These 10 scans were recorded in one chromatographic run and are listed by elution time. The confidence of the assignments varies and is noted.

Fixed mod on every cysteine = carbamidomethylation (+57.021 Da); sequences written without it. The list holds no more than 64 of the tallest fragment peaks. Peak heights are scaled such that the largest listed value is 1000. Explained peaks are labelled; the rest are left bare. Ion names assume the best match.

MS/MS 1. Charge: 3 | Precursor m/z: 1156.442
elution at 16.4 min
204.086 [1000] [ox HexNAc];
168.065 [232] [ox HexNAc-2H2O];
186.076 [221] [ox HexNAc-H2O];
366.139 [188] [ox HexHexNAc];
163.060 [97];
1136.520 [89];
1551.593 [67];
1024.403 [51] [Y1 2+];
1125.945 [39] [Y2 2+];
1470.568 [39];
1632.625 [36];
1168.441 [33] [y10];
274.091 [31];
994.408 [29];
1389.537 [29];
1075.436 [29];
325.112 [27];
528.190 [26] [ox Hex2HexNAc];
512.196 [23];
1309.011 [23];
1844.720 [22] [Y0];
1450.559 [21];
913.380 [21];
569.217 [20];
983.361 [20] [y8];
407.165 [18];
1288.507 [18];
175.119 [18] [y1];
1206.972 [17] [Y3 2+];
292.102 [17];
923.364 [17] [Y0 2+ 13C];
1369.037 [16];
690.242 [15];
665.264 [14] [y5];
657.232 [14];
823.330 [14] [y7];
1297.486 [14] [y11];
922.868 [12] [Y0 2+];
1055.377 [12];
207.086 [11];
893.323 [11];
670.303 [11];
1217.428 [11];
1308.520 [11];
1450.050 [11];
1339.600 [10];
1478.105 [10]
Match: FANNTEGQCGTCTNDR, glycosylated (about 1623 Da of glycan, composition uncertain), good, 90%

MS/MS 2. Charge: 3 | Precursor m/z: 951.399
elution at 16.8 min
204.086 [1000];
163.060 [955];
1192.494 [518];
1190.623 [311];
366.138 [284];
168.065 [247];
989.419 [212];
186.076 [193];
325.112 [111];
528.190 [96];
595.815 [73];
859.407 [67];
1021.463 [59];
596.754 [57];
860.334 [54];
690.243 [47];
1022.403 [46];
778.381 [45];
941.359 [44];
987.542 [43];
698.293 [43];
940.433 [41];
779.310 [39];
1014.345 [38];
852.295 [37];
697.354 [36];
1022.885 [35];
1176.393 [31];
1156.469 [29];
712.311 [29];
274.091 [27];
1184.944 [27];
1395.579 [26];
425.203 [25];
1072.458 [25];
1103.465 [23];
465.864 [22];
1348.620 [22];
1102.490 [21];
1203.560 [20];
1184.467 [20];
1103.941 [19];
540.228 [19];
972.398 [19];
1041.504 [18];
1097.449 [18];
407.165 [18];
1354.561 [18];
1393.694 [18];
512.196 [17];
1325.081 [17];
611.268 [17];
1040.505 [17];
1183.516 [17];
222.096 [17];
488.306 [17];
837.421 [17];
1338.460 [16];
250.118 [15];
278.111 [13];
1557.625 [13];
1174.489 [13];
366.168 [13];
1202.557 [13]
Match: no reliable match

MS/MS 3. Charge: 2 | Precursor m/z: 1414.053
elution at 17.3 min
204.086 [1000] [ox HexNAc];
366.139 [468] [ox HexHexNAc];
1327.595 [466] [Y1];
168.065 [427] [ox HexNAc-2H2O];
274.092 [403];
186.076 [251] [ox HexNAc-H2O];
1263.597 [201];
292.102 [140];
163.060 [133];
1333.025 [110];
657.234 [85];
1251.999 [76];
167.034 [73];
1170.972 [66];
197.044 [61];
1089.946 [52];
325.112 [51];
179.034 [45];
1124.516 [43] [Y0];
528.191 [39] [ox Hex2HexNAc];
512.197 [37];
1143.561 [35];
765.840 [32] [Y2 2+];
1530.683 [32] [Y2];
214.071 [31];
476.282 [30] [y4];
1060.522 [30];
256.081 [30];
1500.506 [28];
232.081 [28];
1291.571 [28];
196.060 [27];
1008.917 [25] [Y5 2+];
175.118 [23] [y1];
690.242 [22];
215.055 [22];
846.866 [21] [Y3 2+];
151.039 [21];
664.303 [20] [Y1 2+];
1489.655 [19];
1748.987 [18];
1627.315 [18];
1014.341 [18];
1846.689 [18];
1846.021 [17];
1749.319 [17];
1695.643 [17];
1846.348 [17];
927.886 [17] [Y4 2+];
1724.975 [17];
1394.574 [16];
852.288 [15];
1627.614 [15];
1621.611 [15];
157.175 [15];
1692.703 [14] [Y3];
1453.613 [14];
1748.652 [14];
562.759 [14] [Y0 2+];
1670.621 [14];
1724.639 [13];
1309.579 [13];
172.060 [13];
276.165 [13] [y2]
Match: GCM[Oxidation]ANVTVTR, glycosylated (about 1703 Da of glycan, composition uncertain), good, 90%

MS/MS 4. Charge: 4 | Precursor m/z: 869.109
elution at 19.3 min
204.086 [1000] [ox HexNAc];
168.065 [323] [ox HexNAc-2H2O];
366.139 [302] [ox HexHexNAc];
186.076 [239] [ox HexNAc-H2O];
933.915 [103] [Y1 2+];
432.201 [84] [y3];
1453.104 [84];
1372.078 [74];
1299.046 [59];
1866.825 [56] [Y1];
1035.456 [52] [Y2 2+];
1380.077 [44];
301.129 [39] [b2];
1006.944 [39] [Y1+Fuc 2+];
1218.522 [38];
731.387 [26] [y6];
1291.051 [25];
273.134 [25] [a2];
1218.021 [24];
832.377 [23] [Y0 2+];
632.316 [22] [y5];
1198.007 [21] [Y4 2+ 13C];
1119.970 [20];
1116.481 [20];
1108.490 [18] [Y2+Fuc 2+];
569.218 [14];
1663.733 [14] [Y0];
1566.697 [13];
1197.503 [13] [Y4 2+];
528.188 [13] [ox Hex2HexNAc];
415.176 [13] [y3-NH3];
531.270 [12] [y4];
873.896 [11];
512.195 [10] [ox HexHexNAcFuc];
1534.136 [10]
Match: HYTN[Glycan:HexNAc5Hex4Fuc1]SSQDVTVPCR, good, 90%

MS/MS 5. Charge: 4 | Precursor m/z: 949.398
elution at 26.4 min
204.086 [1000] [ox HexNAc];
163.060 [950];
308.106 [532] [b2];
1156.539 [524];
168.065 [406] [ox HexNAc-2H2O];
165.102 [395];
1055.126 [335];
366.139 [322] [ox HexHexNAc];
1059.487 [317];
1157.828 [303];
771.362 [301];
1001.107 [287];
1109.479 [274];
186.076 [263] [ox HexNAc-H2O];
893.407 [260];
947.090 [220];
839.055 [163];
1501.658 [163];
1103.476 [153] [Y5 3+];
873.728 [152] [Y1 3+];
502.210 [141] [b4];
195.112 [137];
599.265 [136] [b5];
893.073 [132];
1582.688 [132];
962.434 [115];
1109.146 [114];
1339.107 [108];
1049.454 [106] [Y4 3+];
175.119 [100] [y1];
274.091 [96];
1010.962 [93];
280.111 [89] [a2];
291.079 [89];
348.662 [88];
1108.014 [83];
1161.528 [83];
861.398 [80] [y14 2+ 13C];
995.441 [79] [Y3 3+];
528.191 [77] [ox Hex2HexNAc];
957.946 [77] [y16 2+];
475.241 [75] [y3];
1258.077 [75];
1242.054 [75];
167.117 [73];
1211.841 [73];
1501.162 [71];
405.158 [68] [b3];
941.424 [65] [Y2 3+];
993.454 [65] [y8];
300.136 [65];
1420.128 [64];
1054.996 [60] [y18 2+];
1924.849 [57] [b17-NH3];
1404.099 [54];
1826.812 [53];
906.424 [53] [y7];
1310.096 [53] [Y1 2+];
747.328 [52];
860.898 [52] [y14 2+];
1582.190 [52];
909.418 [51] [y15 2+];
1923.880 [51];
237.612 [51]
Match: FCPPPPPPYQN[Glycan:HexNAc2Hex6]QSTCAVYHR, good, 90%

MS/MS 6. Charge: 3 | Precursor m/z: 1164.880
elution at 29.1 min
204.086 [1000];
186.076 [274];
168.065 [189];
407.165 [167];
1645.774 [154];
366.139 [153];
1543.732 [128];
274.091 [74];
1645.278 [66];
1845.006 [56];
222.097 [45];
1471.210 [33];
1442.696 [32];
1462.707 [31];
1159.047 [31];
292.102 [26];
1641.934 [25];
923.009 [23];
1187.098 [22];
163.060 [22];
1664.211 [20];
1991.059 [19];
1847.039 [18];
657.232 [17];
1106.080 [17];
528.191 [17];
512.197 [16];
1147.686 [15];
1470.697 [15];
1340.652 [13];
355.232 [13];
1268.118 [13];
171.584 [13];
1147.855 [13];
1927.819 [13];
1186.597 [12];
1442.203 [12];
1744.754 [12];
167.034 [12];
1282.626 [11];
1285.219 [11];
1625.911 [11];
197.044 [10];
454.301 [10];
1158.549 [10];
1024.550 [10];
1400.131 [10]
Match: no confident match

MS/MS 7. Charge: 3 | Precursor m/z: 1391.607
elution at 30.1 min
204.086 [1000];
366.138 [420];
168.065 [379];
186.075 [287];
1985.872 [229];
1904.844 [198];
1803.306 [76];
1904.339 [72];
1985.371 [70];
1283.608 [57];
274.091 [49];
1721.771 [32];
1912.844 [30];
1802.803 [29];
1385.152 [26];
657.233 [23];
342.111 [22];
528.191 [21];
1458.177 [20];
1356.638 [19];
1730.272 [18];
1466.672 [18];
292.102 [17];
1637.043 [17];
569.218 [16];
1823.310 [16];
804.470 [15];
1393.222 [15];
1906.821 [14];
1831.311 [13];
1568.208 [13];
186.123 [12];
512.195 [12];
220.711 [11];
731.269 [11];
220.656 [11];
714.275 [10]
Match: unknown

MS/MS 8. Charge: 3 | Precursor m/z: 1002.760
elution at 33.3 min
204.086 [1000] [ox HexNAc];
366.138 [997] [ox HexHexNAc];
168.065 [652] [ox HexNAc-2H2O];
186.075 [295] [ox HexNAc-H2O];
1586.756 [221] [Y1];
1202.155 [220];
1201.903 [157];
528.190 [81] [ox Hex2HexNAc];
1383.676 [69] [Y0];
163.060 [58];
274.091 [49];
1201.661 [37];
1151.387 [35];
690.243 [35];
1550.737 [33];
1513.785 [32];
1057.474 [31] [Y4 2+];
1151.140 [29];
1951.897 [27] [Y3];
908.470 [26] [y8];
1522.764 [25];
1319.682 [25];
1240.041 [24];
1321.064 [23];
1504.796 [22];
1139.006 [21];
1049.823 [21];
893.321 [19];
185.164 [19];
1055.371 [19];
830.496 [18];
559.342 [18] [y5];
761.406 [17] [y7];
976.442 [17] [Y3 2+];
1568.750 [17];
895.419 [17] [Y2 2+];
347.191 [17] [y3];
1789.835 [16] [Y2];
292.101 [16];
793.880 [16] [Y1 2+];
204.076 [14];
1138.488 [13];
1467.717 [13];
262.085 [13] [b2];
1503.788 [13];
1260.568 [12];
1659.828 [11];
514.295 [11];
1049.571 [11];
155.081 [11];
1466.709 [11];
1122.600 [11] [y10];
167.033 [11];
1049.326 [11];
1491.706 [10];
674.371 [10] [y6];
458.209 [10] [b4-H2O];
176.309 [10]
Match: NM[Oxidation]TLFSDLVAEK, glycosylated (about 1623 Da of glycan, composition uncertain), good, 90%

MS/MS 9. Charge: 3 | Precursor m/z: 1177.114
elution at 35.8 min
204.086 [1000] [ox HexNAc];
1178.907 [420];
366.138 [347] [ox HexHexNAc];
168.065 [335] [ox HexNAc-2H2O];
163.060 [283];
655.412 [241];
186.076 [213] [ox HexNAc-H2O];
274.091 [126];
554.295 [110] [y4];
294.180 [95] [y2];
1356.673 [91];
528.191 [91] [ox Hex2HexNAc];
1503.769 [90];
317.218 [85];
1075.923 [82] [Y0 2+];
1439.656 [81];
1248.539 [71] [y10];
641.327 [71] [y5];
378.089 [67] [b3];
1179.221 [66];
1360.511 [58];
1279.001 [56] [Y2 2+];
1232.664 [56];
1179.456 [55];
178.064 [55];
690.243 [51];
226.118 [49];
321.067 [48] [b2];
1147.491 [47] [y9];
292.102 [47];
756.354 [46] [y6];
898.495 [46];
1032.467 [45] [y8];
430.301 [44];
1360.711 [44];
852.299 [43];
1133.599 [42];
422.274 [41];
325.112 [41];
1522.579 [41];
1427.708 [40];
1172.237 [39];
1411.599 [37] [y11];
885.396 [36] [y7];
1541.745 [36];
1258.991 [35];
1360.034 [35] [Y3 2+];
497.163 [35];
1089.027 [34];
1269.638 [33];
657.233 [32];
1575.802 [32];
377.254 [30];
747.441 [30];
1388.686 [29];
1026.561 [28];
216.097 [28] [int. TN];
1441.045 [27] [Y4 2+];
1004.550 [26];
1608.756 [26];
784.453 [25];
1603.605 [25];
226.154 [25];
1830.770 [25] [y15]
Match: CCGFTNYTDFEDSPYFK with an N-glycan of about 1378 Da, composition not settled, good, 90%

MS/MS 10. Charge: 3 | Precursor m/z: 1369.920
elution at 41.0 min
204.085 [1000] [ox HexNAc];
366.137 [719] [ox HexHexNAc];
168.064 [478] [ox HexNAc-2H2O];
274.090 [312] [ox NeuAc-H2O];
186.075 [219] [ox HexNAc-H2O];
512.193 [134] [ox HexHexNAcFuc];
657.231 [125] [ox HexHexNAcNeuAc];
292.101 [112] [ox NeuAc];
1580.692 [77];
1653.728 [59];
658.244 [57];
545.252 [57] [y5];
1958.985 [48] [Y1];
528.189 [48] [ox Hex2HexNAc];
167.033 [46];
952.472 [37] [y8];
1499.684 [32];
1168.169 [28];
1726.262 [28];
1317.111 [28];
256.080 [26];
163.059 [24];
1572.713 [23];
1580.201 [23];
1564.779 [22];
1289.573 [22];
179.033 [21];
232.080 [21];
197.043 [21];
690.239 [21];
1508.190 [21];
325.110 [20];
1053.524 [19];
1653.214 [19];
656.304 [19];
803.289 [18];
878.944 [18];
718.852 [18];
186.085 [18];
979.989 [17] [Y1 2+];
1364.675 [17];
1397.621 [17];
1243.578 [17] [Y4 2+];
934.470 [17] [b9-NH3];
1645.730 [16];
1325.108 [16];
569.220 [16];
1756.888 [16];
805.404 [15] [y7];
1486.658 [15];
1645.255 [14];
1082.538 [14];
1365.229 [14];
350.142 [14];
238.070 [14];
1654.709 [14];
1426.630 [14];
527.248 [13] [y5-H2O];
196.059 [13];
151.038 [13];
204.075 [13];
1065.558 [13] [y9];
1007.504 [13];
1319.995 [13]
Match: YLGN[Glycan:HexNAc4Hex5Fuc1NeuAc2]ATAIFFLPDEGK selected as M+1, good, 90%

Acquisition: Digestion was done with trypsin. MS2 fragmentation method: HCD.